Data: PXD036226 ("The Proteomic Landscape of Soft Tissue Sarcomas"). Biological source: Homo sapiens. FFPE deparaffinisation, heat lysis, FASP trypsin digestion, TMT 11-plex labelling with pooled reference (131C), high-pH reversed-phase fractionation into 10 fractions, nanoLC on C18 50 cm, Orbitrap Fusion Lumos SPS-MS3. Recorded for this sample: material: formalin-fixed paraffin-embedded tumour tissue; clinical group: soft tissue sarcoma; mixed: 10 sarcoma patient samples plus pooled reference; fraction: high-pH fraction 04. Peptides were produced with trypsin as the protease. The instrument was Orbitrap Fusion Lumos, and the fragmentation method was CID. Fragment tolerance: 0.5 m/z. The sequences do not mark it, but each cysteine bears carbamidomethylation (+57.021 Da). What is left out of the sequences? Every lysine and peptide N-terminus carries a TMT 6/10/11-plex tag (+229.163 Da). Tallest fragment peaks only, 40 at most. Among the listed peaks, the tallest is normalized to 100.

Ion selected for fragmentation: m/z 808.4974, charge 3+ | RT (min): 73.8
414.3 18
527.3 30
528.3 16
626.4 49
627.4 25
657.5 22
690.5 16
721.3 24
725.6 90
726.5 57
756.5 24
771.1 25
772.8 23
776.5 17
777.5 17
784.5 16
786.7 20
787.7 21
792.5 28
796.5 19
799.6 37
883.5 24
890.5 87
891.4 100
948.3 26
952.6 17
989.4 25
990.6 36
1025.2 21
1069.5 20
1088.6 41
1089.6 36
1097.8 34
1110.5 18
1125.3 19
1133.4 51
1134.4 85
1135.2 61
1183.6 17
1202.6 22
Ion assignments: 657.5 -> b4, 721.3 -> y9++, 771.1 -> y10++, 883.5 -> b6, 948.3 -> y13++, 990.6 -> y4, 1069.5 -> y15++, 1183.6 -> b10
Proposed peptide: GLEQLLVGGSHLKE(+14.02)NK
Chance of being right: 0.35
Close rivals: none of these 0.65